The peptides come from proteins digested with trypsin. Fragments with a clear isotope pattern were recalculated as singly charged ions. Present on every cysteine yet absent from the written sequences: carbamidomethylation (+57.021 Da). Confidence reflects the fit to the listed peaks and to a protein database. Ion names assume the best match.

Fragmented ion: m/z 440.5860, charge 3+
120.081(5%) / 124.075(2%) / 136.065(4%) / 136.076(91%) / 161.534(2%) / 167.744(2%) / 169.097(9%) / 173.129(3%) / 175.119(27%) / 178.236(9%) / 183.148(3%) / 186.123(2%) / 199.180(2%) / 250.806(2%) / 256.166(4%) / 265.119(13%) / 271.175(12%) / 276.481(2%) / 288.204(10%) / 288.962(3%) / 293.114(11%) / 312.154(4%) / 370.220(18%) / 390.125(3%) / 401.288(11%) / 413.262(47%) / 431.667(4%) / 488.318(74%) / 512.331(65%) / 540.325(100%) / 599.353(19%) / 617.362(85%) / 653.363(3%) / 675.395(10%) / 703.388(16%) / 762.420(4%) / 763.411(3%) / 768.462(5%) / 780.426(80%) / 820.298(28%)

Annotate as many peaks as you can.
175.12 is y1+ | 288.20 is y2+ | 401.29 is y3+ | 488.32 is y4+ | 617.36 is y5+ | 780.43 is y6+ | 370.22 is b4+ | 540.33 is b6+ | 703.39 is b7+ | 271.18 is y2-NH3+ | 599.35 is y5-H2O+ | 762.42 is y6-H2O+ | 512.33 is a6+ | 675.40 is a7+ | 265.12 is int YE-CO | 293.11 is int YE | 136.08 is imm(Y)

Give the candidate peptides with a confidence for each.
RAAAAVYESLLR
Probability: 0.99

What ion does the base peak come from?
For m/z 540.325, the assignment is b6+: the first 6 residues (RAAAAV), charge 1+.

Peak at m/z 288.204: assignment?
Ion: y2+. m/z: 288.204. Corresponds to the last 2 residues (LR), charge 1+.

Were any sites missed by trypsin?
Missed cleavage count: 1; located after R1.